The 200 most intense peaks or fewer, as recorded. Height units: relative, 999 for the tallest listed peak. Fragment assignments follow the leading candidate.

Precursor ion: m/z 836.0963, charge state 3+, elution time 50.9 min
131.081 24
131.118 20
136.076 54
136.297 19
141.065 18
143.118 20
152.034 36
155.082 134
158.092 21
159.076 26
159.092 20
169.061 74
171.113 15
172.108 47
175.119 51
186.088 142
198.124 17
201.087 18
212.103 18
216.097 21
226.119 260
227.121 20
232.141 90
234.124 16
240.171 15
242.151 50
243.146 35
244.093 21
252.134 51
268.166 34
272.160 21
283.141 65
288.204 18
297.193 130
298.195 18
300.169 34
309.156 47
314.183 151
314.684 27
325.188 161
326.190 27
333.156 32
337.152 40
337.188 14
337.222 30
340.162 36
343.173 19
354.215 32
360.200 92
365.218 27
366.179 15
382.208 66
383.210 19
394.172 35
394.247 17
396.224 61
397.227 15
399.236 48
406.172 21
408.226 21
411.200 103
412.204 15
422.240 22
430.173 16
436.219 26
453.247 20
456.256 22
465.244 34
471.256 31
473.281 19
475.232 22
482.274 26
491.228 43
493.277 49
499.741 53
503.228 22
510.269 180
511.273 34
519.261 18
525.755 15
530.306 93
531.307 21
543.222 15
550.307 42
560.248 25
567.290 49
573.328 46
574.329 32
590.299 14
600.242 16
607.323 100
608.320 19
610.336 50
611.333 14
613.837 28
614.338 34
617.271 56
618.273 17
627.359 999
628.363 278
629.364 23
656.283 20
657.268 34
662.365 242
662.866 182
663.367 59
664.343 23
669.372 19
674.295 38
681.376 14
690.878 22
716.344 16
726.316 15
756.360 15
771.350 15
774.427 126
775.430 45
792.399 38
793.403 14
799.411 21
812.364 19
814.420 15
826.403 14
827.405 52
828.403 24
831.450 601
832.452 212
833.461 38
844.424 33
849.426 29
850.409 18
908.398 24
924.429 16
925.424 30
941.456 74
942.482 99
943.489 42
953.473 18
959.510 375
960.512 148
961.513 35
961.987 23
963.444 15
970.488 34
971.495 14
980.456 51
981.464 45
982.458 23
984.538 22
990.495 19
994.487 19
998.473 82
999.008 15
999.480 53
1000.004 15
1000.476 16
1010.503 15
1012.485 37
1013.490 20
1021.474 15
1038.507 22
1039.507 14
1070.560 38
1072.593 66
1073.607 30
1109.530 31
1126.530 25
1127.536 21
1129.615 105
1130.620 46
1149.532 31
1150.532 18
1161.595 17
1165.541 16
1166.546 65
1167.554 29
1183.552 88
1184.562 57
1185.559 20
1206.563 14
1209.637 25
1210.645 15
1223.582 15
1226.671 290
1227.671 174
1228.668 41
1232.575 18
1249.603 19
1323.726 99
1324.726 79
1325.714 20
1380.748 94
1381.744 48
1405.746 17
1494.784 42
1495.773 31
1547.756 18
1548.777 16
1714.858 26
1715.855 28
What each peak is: 175.119 -> y1, 232.141 -> y2, 360.200 -> y3, 473.281 -> y4, 530.306 -> y5, 627.359 -> y6, 314.183 -> y6²⁺, 774.427 -> y7, 831.450 -> y8, 959.510 -> y9, 1072.593 -> y10, 1129.615 -> y11, 1226.671 -> y12, 613.837 -> y12²⁺, 1323.726 -> y13, 662.365 -> y13²⁺, 1380.748 -> y14, 690.878 -> y14²⁺, 1494.784 -> y15, 1714.858 -> y17, 970.488 -> y19²⁺, 999.008 -> y20²⁺, 186.088 -> b2, 283.141 -> b3, 340.162 -> b4, 411.200 -> b5, 510.269 -> b6, 567.290 -> b7, 664.343 -> b8, 792.399 -> b9, 849.426 -> b10, 1012.485 -> b11, 1126.530 -> b12, 1183.552 -> b13, 1547.756 -> b17, 343.173 -> y3-NH3, 456.256 -> y4-NH3, 610.336 -> y6-NH3, 814.420 -> y8-NH3, 942.482 -> y9-NH3, 1209.637 -> y12-NH3, 961.987 -> y19-NH3²⁺, 990.495 -> y20-NH3²⁺, 169.061 -> b2-NH3, 394.172 -> b5-NH3, 1165.541 -> b13-H2O, 158.092 -> a2, 482.274 -> a6, 143.118 -> int AV-CO, 155.082 -> int PG, 171.113 -> int AV, 198.124 -> int QP-CO, 226.119 -> int QP, 242.151 -> int LQ, 252.134 -> int GPP, 268.166 -> int PGL, 309.156 -> int GPPG, 325.188 -> int PGAV, 333.156 -> int QGF, 365.218 -> int PPGL, 366.179 -> int NGPP, 382.208 -> int VGPQ, 396.224 -> int PGLQ, 453.247 -> int PGLQG, 493.277 -> int PPGLQ, 560.248 -> int PQGYN, 617.271 -> int PQGYNG, 136.076 -> imm. Y, 227.121 -> int QP M+1, 314.684 -> y6²⁺ M+1, 326.190 -> int PGAV M+1, 383.210 -> int VGPQ M+1, 397.227 -> int PGLQ M+1, 412.204 -> b5 M+1, 511.273 -> b6 M+1, 531.307 -> y5 M+1, 614.338 -> y12²⁺ M+1, 618.273 -> int PQGYNG M+1, 628.363 -> y6 M+1, 629.364 -> y6 M+2, 662.866 -> y13²⁺ M+1, 663.367 -> y13²⁺ M+2, 775.430 -> y7 M+1, 793.403 -> b9 M+1, 832.452 -> y8 M+1, 833.461 -> y8 M+2, 943.489 -> y9-NH3 M+1, 960.512 -> y9 M+1, 961.513 -> y9 M+2, 1013.490 -> b11 M+1, 1127.536 -> b12 M+1, 1130.620 -> y11 M+1, 1184.562 -> b13 M+1, 1185.559 -> b13 M+2, 1210.645 -> y12-NH3 M+1, 1227.671 -> y12 M+1, 1228.668 -> y12 M+2, 1324.726 -> y13 M+1, 1381.744 -> y14 M+1, 1715.855 -> y17 M+1
Top candidate: GQPGAVGPQGYNGPPGLQGFPGLQGR
Match confidence: 99%
PTMs: none
Molecular formula: C111H168N34O33
Intensity explained: 74%
Cleavages seen: 24 of 25
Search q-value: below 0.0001
Protein match: Collagen alpha-2(IV) chain (Col4a2, P08122)
Residues: 61-86
Residues whose order the peaks leave open: G1-Q2

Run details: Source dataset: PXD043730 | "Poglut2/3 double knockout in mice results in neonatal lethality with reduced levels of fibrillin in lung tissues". Taxon: Mus musculus. Proteolysis was carried out with trypsin. Fragmentation: HCD; instrument: Q Exactive.